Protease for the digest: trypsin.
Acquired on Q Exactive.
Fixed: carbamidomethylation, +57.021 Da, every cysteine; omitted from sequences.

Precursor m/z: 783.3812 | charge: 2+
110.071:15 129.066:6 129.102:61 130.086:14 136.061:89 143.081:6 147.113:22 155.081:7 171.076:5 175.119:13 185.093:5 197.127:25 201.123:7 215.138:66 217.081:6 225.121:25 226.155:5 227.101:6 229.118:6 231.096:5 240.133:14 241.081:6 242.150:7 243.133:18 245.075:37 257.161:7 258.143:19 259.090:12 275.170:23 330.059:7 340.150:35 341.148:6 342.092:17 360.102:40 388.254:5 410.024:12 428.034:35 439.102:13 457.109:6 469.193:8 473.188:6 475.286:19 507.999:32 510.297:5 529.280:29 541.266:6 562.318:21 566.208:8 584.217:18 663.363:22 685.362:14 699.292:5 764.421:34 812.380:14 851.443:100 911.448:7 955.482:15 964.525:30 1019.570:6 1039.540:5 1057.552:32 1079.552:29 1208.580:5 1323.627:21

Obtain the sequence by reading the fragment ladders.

The precursor at m/z 783.3812, charge 2+, has a neutral mass of 1564.748 Da.

For the y series, read from the C-terminus and start from water plus a proton (19.018):
y1 147.113: +128.095 = K
y2 275.170: +128.057 = Q
y3 388.254: +113.084 = L/I
y4 475.286: +87.032 = S
y5 562.318: +87.032 = S
y6 663.363: +101.045 = T
y7 764.421: +101.058 = T
y8 851.443: +87.022 = S
y9 964.525: +113.082 = L/I
y10 1079.552: +115.027 = D
y12 1323.627: +244.075 = a mass that would fit D + E, or M(+15.99) + P
Whole peptide (MH+) minus the last y ion: 242.13 = a mass that would fit E + L/I, or K + N

Putting the steps together: (242.13 Da)(244.075 Da)DLSTTSSLQK. This is not a full sequence. L stands for leucine or isoleucine, which have the same mass.

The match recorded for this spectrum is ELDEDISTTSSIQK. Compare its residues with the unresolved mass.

242.13 Da is EL, whose residues add up to 242.127.
244.075 Da is DE, whose residues add up to 244.070.
The peptide's calculated mass is 1564.747 Da.

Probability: 0.99
Peaks accounted for: 147.11 y(1) | 275.17 y(2) | 388.25 y(3) | 475.29 y(4) | 562.32 y(5) | 663.36 y(6) | 764.42 y(7) | 851.44 y(8) | 964.53 y(9) | 1079.55 y(10) | 1323.63 y(12) | 243.13 b(2) | 129.10 y(1)-H2O | 130.09 y(1)-NH3 | 257.16 y(2)-H2O | 258.14 y(2)-NH3 | 225.12 b(2)-H2O | 340.15 b(3)-H2O | 469.19 b(4)-H2O | 584.22 b(5)-H2O | 215.14 a(2) | 201.12 IS internal | 217.08 DE-CO internal | 229.12 LD internal | 242.15 IQ internal | 245.08 DE internal | 342.09 DED-H2O internal | 360.10 DED internal | 473.19 LDED internal